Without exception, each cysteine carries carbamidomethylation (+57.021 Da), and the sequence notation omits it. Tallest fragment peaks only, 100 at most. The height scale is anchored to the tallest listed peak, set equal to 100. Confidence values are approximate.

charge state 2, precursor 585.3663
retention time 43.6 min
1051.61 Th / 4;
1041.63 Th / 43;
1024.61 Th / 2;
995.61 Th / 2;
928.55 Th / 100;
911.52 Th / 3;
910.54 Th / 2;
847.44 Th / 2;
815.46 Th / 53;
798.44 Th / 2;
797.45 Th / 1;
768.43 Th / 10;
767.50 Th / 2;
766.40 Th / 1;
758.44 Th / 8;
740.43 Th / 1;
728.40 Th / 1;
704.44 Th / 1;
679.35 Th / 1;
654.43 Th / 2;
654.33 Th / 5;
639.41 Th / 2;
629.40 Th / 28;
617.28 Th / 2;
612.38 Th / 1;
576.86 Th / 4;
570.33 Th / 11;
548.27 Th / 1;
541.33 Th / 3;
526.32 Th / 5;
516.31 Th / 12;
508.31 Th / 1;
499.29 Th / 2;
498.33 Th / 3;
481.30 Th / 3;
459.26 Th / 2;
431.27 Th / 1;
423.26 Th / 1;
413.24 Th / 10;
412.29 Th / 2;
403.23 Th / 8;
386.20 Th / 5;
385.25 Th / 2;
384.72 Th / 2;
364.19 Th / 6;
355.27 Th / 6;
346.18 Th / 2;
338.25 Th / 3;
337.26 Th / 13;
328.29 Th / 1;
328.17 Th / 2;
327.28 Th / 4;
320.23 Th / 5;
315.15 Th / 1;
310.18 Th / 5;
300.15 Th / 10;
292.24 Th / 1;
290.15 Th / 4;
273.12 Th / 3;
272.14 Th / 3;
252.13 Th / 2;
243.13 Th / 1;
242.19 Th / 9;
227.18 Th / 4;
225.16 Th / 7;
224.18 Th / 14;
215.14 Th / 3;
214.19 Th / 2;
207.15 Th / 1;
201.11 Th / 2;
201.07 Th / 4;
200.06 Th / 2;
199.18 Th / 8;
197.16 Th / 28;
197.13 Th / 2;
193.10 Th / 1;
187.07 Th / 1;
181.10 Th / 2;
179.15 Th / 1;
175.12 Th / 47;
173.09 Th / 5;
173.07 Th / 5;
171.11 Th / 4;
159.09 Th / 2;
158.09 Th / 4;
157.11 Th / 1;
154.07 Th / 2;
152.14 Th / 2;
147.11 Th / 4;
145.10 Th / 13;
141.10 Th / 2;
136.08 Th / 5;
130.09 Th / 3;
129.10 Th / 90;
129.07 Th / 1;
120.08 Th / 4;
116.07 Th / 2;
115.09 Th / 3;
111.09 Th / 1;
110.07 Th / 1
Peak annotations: y1-H2O at 157.11, y1-NH3 at 158.09, internal-LG at 171.11, y1 at 175.12, internal-GE at 187.07, internal-LL-CO at 199.18, a2 at 214.19, internal-EL-CO at 215.14, b2-H2O at 224.18, b2-NH3 at 225.16, internal-LL at 227.18, b2 at 242.19, internal-EL at 243.13, y2-NH3 at 273.12, y2 at 290.15, internal-LGE at 300.15, a3 at 327.28, b3-H2O at 337.26, b3-NH3 at 338.25, b3 at 355.27, y3-NH3 at 386.20, y3 at 403.23, b4 at 412.29, internal-LLGE at 413.24, y4-NH3 at 499.29, y4 at 516.31, b5 at 541.33, precursor-NH3++ at 576.86, y5 at 629.40, y6-H2O at 740.43, y6 at 758.44, b7 at 767.50, y7-H2O at 797.45, y7-NH3 at 798.44, y7 at 815.46, y8-H2O at 910.54, y8-NH3 at 911.52, y8 at 928.55, b9 at 995.61, y9-NH3 at 1024.61, y9 at 1041.63
Rank 1: KLLGELLLDR (prob. 50%); alternatively KLLGELILDR (prob. 50%)
Precursor neutral mass: 1168.718 Da

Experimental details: The sample was prepared from Homo sapiens. The experiment used HCD for fragmentation.